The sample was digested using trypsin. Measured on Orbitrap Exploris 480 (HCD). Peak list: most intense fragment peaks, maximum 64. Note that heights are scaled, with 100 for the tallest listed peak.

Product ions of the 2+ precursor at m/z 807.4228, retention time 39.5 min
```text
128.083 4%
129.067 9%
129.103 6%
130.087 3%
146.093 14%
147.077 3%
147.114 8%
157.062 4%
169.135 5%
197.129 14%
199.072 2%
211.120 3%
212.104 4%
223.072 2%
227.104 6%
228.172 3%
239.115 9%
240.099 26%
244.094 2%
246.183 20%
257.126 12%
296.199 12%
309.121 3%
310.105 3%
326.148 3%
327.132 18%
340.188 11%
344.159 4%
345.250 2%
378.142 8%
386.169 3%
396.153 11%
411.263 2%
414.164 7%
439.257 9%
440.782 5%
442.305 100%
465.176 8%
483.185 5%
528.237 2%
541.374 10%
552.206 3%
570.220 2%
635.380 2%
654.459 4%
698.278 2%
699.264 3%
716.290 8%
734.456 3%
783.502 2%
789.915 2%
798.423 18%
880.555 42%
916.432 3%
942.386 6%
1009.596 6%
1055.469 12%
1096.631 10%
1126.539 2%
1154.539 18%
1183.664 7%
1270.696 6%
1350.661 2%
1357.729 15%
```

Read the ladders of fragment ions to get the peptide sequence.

The precursor ion (m/z 807.4228, charge 2+) has a neutral mass of 1612.831 Da.

Beginning at water plus a proton (19.018), read the y ions from the C-terminus:
y1 147.114: +128.096 = K
y2 246.183: +99.069 = V
y3 345.250: +99.067 = V
y4 442.305: +97.055 = P
y5 541.374: +99.069 = V
y6 654.459: +113.085 = L/I
y7 783.502: +129.043 = E
y8 880.555: +97.053 = P
y9 1009.596: +129.041 = E
y10 1096.631: +87.035 = S
y11 1183.664: +87.033 = S
y12 1270.696: +87.032 = S
y13 1357.729: +87.033 = S
MH+ minus the last y ion: 256.11 = perhaps Q + Q

Starting from a proton (1.007), the b series reads from the N-terminus:
b2 257.126: +256.119 = perhaps Q + Q
b3 344.159: +87.033 = S

Partial sequence: (256.119 Da)SSSSEPELVPVVK. I and L are not distinguished.

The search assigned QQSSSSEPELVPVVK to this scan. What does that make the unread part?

QQ weighs 256.117, for the gap of 256.119.
Calculated mass 1612.831 Da; observed 1612.831 Da.

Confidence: 0.99
Peaks accounted for:
mz,ion
442.305,y4
880.555,y8
240.099,b2-NH3
246.183,y2
798.423,precursor-H2O++
1154.539,b11-H2O
327.132,b3-NH3
1357.729,y13
197.129,int(VP)
1055.469,b10-H2O
296.199,int(VPV)
257.126,b2
340.188,int(PEL)
541.374,y5
1096.631,y10
239.115,b2-H2O
439.257,int(PELV)
147.114,y1
716.290,b7-H2O
1183.664,y11
414.164,b4-NH3
227.104,int(EP)
1270.696,y12
1009.596,y9
129.103,y1-H2O
942.386,b9-H2O
169.135,int(VP-CO)
440.782,y8++
344.159,b3
654.459,y6
326.148,b3-H2O
130.087,y1-NH3
228.172,y2-H2O
635.380,int(PELVPV)
1350.661,b13-H2O
345.250,y3
783.502,y7